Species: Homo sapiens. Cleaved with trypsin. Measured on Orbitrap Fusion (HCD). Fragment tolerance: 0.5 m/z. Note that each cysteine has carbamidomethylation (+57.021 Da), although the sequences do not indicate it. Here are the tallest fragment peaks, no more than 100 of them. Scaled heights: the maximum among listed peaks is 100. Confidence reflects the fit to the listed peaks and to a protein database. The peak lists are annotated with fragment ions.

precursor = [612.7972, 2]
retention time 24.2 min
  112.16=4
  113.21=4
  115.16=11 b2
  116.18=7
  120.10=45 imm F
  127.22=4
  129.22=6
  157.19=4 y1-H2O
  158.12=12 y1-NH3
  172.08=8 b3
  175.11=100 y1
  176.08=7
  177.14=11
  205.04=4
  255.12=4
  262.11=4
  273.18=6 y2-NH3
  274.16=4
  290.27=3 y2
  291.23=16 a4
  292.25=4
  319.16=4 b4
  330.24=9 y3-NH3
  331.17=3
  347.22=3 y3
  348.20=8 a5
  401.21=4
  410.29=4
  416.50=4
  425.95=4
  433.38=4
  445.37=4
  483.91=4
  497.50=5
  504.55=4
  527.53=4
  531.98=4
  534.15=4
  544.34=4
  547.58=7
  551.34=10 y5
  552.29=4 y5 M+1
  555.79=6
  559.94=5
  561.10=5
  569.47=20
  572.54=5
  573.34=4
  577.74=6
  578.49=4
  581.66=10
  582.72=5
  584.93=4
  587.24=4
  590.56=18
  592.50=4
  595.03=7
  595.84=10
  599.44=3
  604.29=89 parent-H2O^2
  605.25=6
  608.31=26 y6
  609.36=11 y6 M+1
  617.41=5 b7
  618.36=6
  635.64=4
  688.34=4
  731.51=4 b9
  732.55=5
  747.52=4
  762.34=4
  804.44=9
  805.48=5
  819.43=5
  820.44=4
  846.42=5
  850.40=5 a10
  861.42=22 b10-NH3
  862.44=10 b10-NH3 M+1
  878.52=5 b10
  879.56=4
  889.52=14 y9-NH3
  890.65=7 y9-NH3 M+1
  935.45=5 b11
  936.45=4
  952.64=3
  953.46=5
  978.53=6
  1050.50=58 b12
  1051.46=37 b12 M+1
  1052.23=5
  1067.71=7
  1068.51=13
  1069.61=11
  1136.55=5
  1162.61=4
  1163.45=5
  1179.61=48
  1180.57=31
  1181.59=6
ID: GGGFGGR(+28.03)GGFGDR 0.75; else another sequence or form 0.25
Neutral mass: 1223.580 Da